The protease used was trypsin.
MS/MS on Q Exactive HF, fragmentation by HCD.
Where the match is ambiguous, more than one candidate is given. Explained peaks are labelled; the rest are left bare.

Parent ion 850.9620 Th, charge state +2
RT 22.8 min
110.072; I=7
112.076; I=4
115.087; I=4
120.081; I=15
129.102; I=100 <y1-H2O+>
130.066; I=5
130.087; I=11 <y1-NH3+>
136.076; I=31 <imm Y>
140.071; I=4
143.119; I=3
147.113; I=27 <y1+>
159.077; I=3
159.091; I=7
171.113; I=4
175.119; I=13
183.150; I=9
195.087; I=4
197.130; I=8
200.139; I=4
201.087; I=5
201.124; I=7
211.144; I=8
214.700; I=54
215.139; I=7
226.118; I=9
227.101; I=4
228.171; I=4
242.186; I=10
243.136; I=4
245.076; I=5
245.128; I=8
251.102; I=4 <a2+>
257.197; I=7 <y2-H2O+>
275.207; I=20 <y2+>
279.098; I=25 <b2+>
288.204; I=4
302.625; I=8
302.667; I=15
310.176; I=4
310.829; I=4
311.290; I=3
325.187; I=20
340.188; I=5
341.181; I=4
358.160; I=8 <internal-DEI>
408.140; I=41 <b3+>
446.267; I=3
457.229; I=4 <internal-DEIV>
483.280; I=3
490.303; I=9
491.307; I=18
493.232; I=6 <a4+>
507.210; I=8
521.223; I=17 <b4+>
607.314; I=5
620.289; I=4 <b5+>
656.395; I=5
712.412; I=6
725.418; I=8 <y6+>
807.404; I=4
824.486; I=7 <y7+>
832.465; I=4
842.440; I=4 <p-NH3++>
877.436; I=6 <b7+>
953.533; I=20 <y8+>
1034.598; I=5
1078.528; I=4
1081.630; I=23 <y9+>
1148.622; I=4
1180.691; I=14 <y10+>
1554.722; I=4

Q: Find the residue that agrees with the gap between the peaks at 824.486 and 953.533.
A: A residue mass of 129.043, that of glutamate (E), matches the observed gap of 129.047.

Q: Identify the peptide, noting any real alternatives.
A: YDEIVKEVSSYLKK - very high

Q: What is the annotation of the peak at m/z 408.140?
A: The ion observed at m/z 408.140 is b3+. It represents the first 3 residues (YDE), charge 1+.

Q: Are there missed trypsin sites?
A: Number missed: 2, directly after K6 and K13.

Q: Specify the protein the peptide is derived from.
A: Elongation factor 1-alpha (BRADI_1g65725v3, A0A0Q3NX72), residues 166 to 179 (shared; other genes: 1).